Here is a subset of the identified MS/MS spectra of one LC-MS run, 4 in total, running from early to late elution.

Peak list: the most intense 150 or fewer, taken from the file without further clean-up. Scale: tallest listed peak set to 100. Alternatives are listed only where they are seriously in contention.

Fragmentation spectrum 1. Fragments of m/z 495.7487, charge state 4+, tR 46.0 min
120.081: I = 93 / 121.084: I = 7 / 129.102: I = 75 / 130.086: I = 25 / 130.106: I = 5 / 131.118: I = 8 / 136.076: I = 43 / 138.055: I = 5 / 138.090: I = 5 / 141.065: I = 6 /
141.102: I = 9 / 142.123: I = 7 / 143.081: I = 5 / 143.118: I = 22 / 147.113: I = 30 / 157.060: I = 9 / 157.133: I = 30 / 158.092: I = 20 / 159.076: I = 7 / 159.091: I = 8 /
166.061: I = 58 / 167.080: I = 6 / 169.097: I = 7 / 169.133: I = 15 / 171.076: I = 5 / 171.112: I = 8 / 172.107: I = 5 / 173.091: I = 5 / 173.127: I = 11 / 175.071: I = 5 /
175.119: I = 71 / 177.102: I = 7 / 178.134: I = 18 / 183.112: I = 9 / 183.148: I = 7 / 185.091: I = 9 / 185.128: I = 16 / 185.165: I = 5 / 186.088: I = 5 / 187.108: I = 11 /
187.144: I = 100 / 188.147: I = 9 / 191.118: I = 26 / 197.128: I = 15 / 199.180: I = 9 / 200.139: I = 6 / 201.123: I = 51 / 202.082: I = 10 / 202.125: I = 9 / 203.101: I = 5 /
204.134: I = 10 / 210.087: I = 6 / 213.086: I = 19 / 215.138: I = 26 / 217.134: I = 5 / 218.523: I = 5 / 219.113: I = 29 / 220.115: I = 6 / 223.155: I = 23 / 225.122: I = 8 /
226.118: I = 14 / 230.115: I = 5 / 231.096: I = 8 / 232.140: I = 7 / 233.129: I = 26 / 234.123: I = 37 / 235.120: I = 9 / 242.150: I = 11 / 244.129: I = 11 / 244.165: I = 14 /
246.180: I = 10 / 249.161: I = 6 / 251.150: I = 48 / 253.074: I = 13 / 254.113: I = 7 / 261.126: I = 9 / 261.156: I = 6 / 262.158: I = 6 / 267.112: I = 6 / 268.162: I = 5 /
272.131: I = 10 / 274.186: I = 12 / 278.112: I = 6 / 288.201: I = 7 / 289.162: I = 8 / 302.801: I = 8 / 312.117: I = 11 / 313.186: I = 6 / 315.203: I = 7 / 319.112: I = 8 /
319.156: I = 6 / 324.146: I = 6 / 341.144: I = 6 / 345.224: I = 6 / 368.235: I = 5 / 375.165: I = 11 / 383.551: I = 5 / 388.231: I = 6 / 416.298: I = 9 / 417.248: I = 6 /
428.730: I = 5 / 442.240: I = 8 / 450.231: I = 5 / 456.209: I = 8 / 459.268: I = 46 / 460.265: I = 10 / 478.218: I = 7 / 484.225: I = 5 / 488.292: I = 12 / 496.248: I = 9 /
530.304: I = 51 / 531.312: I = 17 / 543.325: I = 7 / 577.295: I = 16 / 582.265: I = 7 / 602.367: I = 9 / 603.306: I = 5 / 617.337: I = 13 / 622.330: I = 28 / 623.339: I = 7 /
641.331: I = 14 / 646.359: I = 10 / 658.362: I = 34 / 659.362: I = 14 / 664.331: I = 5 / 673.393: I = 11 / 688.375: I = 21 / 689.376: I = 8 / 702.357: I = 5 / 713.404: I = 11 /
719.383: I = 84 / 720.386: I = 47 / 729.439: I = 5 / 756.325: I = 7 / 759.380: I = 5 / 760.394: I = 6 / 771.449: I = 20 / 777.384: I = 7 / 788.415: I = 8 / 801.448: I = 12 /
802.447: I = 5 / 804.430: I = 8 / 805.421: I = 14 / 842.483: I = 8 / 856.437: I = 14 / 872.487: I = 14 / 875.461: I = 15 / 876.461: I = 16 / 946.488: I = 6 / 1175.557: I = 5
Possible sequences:
  IHPDKDVDGFHPYNIGR, secure
Order not fixed by the main ion series: I1-H2, P3-D4, K5-V7, D8-F10
Fragment assignments: {"120.08": "immonium F", "121.08": "immonium F iso1", "136.08": "immonium Y", "158.09": "y1-17", "175.12": "y1", "223.16": "a2", "232.14": "y2", "251.15": "b2", "345.22": "y3", "375.17": "PYN internal", "442.24": "y4-17", "456.21": "PDKD internal", "459.27": "y4", "622.33": "y5", "623.34": "y5 iso1", "702.36": "y6-17", "719.38": "y6", "720.39": "y6 iso1", "759.38": "y13^2+", "805.42": "b7", "856.44": "y7", "1175.56": "y10"}

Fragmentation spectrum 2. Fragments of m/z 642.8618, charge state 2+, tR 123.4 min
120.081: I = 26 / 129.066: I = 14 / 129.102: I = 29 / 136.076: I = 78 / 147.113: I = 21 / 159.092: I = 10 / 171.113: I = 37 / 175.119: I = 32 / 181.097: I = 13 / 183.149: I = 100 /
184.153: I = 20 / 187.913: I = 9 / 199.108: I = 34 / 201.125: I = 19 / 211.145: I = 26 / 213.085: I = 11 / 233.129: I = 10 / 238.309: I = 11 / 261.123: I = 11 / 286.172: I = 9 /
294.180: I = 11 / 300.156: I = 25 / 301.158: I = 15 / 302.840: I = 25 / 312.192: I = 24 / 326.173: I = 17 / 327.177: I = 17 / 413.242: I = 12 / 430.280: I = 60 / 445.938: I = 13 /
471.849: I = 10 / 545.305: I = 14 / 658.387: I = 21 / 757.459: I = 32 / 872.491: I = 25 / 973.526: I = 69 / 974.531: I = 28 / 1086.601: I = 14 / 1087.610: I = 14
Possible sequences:
  TPITDVLDVGVR, secure
Order not fixed by the main ion series: T1-P2, V9-V11
Fragment assignments: {"171.11": "a2", "175.12": "y1", "181.10": "b2-18", "183.15": "PI-28 internal", "184.15": "PI-28 internal iso1", "199.11": "b2", "211.15": "PI internal", "294.18": "b3-18", "312.19": "b3", "413.24": "b4", "430.28": "y4", "545.31": "y5", "658.39": "y6", "757.46": "y7", "872.49": "y8", "973.53": "y9", "974.53": "y9 iso1", "1086.60": "y10", "1087.61": "y10 iso1"}

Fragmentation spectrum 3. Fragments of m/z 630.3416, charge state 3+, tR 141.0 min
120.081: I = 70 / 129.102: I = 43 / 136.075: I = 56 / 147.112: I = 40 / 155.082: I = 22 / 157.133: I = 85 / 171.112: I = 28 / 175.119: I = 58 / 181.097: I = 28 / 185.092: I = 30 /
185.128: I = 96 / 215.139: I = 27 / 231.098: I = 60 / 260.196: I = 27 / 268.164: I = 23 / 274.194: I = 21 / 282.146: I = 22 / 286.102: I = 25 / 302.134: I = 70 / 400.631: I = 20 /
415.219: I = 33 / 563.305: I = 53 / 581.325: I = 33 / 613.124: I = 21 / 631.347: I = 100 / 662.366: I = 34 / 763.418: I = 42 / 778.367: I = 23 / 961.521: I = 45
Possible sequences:
  LAITEAITDPTTVSSELK, probable
Order not fixed by the main ion series: L1-A2, I3-D9, P10-T11, S14-E16
Fragment assignments: {"129.10": "y1-18", "147.11": "y1", "157.13": "a2", "185.13": "b2", "260.20": "y2", "302.13": "TEA internal", "415.22": "AITE internal", "563.31": "y5", "581.33": "b6-18", "662.37": "y6", "763.42": "y7", "961.52": "y9"}

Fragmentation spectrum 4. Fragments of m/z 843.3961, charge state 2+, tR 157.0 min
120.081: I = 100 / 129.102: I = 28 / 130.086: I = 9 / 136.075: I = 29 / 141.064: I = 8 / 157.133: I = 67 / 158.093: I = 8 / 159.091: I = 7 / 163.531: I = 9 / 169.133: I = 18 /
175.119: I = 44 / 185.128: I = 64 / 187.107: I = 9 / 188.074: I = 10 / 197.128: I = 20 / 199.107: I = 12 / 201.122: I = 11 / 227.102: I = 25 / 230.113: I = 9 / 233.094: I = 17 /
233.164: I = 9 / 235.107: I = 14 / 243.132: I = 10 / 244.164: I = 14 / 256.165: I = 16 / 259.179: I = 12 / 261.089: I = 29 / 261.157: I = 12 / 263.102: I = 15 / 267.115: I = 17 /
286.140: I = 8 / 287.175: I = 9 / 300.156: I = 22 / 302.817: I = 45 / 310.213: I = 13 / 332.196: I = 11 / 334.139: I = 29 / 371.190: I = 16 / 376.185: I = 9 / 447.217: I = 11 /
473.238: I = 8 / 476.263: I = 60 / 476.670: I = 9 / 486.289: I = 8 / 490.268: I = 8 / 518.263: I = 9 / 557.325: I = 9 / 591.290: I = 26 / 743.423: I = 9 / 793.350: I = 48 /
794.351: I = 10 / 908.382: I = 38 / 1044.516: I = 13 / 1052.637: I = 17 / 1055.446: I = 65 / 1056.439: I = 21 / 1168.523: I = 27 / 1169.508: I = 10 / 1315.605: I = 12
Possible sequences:
  ALADFLFDSDDAMVR, secure
Order not fixed by the main ion series: A1-L2, S9-D10, A12-V14
Fragment assignments: {"120.08": "immonium F", "157.13": "a2", "158.09": "y1-17", "175.12": "y1", "185.13": "b2", "233.16": "FL-28 internal", "235.11": "DF-28 internal", "256.17": "b3", "261.16": "FL internal", "263.10": "DF internal", "300.16": "LAD internal", "334.14": "ADF internal", "371.19": "b4", "376.19": "DFL internal", "476.26": "y4", "490.27": "a5", "518.26": "b5", "591.29": "y5", "793.35": "y7", "794.35": "y7 iso1", "908.38": "y8", "1055.45": "y9", "1168.52": "y10", "1315.61": "y11"}
Probably mixed in: MEFPEPVISVAIEPK (2+, m/z 843.44): y2 244.16, b2 261.09, y4 486.29, y5 557.33, y7 743.42, y10 1052.64

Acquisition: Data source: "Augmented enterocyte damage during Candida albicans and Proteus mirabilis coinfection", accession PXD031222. Organisms in this study: Candida albicans and Proteus mirabilis HI4320. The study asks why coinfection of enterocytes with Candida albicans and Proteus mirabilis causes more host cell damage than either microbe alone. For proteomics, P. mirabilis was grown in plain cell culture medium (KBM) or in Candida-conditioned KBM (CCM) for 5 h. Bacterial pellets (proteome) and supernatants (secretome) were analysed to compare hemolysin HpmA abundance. Sample conditions: strain: HI4320; medium: KBM cell culture medium; treatment: none (unconditioned medium); time: 5 h. Digestion was done with trypsin. Data acquired on Q Exactive HF.